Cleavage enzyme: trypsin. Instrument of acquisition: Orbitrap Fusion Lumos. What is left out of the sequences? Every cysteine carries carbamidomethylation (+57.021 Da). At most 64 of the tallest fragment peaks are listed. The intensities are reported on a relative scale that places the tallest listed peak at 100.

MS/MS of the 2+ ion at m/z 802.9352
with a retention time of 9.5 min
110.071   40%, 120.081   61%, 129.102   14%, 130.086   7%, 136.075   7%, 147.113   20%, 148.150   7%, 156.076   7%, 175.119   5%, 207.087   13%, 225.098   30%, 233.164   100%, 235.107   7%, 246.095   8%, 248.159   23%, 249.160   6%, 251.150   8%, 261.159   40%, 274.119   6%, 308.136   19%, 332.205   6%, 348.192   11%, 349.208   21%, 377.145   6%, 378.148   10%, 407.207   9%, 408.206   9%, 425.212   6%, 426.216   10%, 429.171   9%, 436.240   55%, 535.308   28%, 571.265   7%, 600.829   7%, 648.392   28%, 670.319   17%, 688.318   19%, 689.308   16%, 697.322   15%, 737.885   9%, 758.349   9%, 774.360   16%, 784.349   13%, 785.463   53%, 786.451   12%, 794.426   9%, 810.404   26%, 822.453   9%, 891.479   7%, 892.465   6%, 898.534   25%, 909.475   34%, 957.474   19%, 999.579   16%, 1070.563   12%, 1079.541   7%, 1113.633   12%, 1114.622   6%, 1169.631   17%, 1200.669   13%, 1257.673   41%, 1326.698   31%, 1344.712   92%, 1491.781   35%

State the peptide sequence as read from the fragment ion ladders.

The precursor is at m/z 802.9352, its charge is 2+, and its neutral mass is 1603.856 Da.

y ladder, read from the C-terminal end, beginning with water plus a proton (19.018):
y1 147.113: +128.095 = K
y2 248.159: +101.046 = T
y3 349.208: +101.049 = T
y4 436.240: +87.032 = S
y5 535.308: +99.068 = V
y6 648.392: +113.084 = L/I
y8 898.534: +250.142 = a gap that may be H + L/I (this step gives no order)
y9 999.579: +101.045 = T
y10 1113.633: +114.054 = N
y11 1200.669: +87.036 = S
y12 1257.673: +57.004 = G
y13 1344.712: +87.039 = S
y14 1491.781: +147.069 = F
Last y ion to whole peptide (MH+): 113.08 = L/I

Take a proton (1.007) as the start and read the b series from the N-terminus:
b2 261.159: +260.152 = a gap that may be F + L/I (this step gives no order)
b3 348.192: +87.033 = S
b? 957.474: +609.282 = a gap, left open
b? 1070.563: +113.089 = L/I
b? 1169.631: +99.068 = V

So far the sequence reads LFSGSNT[250.142 Da]LVSTTK, with masses in place of the unread parts. Read L as L or I.

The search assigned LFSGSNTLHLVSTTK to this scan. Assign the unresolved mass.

The gap of 250.142 is LH, calculated 250.143.
Total: 1603.857 Da calculated, 1603.856 Da from the precursor.

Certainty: 99%
Peak assignments:
mz,ion
110.071,Imm-H
120.081,Imm-F
129.102,y1-H2O
130.086,y1-NH3
147.113,y1
233.164,a2
235.107,internal FS
248.159,y2
251.150,internal LH
261.159,b2
348.192,b3
349.208,y3
436.240,y4
535.308,y5
600.829,y11^2
648.392,y6
737.885,y14-NH3^2
794.426,prec-NH3^2
898.534,y8
957.474,b9
999.579,y9
1070.563,b10
1113.633,y10
1169.631,b11
1200.669,y11
1257.673,y12
1326.698,y13-H2O
1344.712,y13
1491.781,y14